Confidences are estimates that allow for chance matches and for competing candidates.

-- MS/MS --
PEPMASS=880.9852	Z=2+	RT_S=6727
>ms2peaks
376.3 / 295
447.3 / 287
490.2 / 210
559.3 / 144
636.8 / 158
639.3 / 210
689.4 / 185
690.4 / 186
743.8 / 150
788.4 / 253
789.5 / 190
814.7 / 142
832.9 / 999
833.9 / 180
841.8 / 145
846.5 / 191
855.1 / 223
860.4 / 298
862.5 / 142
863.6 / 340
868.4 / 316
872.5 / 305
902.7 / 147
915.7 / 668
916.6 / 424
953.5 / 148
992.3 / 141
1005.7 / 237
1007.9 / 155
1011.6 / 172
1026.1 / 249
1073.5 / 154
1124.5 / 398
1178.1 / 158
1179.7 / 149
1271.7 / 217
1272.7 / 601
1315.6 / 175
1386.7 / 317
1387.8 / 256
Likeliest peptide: FQVDPSGEIVELAK(tmt), 0.99
Modifications: a TMT 6/10/11-plex tag on K14 | Chemical formula: C77[13C]4H130N17[15N]O25 | Matched intensity: 24% | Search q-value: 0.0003 | From protein: MYG1 exonuclease (MYG1, Q9HB07) | Taxon: Homo sapiens | Observed mass: 1759.956 Da
Fragment matches:
ion	m/z
y1	376.3
y2	447.3
b4	490.2
a5	559.3
y4	689.4
y5	788.4
b8	860.4
y10	1271.7
y11	1386.7
y11 M+1	1387.8

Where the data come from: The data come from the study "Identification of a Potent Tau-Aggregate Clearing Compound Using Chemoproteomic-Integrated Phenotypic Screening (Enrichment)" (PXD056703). Sample origin: Homo sapiens. Sample details: strain: SH-SY5Y; material: cell lysate; extract: streptavidin enrichment of probe-labelled proteins. Peptides were generated by digestion with trypsin. The mass spectrometer used was Orbitrap Fusion Lumos, with CID as the fragmentation method. Fragments were measured at unit resolution, so match them within 0.5 m/z.